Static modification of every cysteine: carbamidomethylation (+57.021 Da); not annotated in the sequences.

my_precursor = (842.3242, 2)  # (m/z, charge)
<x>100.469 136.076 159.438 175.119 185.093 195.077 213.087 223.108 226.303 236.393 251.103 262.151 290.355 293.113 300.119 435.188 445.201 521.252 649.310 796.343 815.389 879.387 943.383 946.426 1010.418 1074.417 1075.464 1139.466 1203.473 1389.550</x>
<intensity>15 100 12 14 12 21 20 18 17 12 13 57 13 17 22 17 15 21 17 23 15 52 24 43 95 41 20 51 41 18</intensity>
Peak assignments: 175.119: y1; 262.151: y2; 521.252: y4; 649.310: y5; 796.343: y6; 943.383: y7; 1074.417: y8; 1203.473: y9; 879.387: y7-CH4SO; 1010.418: y8-CH4SO; 1139.466: y9-CH4SO; 213.087: b2-H2O; 300.119: b3-H2O; 223.108: internal-SY-CO; 251.103: internal-SY; 293.113: internal-YE; 136.076: immonium Y
Peptide matches:
* ETSYEMM[Oxidation]M[Oxidation]QCVSR: 0.98
Mods: oxidation on M7 and oxidation on M8 | Elemental formula: C65H106N18O26S4 | Bond coverage: 8 of 12 | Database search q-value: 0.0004 | Protein match: Mitochondrial carrier homolog 1 (Mtch1, Q791T5) | Protein positions: 197-209 | Organism: Mus musculus | Precursor neutral mass: 1682.634 Da

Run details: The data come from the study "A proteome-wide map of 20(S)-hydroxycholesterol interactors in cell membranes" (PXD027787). Taxonomy: Mus musculus. Experimental condition: strain: NIH3T3; material: cell lysate; extract: biotinylated 20(S)-hydroxycholesterol probe pulldown. The peptides come from proteins digested with trypsin. The peptide ions were fragmented by HCD.